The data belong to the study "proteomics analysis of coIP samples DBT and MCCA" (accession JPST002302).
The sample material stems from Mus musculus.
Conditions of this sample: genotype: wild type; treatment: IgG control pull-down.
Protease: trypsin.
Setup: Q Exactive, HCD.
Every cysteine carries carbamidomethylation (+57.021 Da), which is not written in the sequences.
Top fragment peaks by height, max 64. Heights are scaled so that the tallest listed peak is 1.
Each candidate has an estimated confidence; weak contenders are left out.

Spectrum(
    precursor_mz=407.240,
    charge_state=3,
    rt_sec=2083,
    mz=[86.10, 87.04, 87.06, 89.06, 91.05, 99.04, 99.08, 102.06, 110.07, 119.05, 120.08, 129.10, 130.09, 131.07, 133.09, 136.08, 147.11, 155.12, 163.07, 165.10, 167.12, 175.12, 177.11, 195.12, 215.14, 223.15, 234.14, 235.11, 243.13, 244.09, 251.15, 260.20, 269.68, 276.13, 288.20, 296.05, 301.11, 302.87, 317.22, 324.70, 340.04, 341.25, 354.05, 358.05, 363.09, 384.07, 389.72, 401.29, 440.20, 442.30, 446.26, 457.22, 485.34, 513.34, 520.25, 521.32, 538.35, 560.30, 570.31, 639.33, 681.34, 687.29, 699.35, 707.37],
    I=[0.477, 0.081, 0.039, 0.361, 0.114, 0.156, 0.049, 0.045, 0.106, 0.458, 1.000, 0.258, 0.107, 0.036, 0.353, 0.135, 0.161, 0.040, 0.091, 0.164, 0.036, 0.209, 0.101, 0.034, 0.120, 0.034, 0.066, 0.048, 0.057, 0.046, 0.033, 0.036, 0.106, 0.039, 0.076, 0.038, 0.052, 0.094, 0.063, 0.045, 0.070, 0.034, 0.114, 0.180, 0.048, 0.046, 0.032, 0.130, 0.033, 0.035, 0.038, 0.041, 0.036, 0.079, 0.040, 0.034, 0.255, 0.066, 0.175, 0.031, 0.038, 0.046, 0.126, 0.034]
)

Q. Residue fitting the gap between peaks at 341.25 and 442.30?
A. Measured gap 101.05 versus residue mass 101.05: a match to threonine (T).

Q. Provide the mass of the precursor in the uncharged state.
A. The neutral mass is 1218.698 Da, from (m/z − 1.00728) × 3.

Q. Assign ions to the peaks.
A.
- y1, 147.11
- y2, 260.20
- y3, 317.22
- y4, 446.26
- y5, 560.30
- y6, 707.37
- b3, 341.25
- b4, 442.30
- b5, 513.34
- y1-H2O, 129.10
- y1-NH3, 130.09
- a5, 485.34
- internal NEG, 301.11
- imm L/I, 86.10
- imm N, 87.06
- imm E, 102.06
- imm F, 120.08

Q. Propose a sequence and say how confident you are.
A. KVITAFNEGLK, probability 99%

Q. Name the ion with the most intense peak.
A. At m/z 120.08 the ion is imm F, which denotes the immonium ion of phenylalanine.

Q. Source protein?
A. Hemoglobin subunit beta-2 (Hbb-b2, P02089), residues 67 to 77 (shared; other genes: 1).

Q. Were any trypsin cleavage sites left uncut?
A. Missed after K1; count 1.